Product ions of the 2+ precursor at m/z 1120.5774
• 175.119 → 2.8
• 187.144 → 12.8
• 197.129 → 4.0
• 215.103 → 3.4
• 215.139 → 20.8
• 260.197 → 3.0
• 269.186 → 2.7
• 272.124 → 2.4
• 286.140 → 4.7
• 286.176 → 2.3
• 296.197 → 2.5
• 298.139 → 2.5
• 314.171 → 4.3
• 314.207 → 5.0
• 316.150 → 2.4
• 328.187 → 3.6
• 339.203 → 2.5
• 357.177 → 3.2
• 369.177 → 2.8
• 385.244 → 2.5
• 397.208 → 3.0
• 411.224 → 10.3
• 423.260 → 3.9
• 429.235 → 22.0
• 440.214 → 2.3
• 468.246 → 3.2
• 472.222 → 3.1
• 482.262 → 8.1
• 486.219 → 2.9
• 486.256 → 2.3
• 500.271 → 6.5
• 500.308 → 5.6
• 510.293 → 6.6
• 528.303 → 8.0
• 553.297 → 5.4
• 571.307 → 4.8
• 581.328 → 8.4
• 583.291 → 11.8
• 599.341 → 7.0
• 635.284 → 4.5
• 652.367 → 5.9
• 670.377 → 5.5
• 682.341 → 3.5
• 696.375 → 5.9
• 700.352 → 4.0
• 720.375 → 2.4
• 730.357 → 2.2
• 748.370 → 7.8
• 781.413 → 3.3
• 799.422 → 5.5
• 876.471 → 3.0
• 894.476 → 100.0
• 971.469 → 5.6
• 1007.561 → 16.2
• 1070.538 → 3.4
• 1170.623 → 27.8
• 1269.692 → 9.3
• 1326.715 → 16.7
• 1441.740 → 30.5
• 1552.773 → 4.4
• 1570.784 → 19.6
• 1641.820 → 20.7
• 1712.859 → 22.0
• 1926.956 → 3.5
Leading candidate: TLVDVAAEN[+0.9840]GVYIPTLC[+57.0215]YLK (0.99)
PTMs: deamidation on N9 and carbamidomethylation on C17; Molecular formula: C102H162N22O32S; Monoisotopic mass: 2239.1446 Da; Matched intensity: 87%; Cleavages seen: 16 of 19; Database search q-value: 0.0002; From protein: NAD-reducing hydrogenase HoxS subunit gamma (hoxU, P22318); Location: 19-38; Protein's organism: Cupriavidus necator; Precursor neutral mass: 2239.140 Da; Residues whose order the peaks leave open: T1-L2, P14-T15, L19-K20
Ion assignments: 187.144 a2, 197.129 b2-18, 215.103 internal VD, 215.139 b2, 260.197 y2, 272.124 internal AAE, 286.140 internal DVA, 296.197 b3-18, 314.171 internal VDV, 314.207 b3, 328.187 internal LVD, 357.177 internal DVAA, 411.224 b4-18, 423.260 y3, 429.235 b4, 472.222 internal PTLC[+57.0215], 500.308 a5, 510.293 b5-18, 528.303 b5, 581.328 b6-18, 583.291 y4, 599.341 b6, 635.284 internal PTLC[+57.0215]Y, 652.367 b7-18, 670.377 b7, 696.375 y5, 748.370 internal PTLC[+57.0215]YL, 781.413 b8-18, 799.422 b8, 876.471 y7-18, 894.476 y7, 971.469 b10, 1007.561 y8, 1070.538 b11, 1170.623 y9, 1269.692 y10, 1326.715 y11, 1441.740 y12, 1552.773 y13-18, 1570.784 y13, 1641.820 y14, 1712.859 y15, 1926.956 y17

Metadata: Sample organism: Cupriavidus necator H16. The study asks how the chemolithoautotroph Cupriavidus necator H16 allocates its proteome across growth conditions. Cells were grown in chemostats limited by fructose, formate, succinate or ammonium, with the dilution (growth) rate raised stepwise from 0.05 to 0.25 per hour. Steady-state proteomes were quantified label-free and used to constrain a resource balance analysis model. Sample conditions: strain: H16 (DSM 428); genome: GCA_000009285.2; material: whole cells; setting: chemostat steady state; medium: minimal medium, ammonium limitation (fructose carbon source); dilution rate: 0.25 per hour. The proteins had been digested by trypsin. For these measurements the instrument was Q Exactive HF and fragmentation was done by HCD.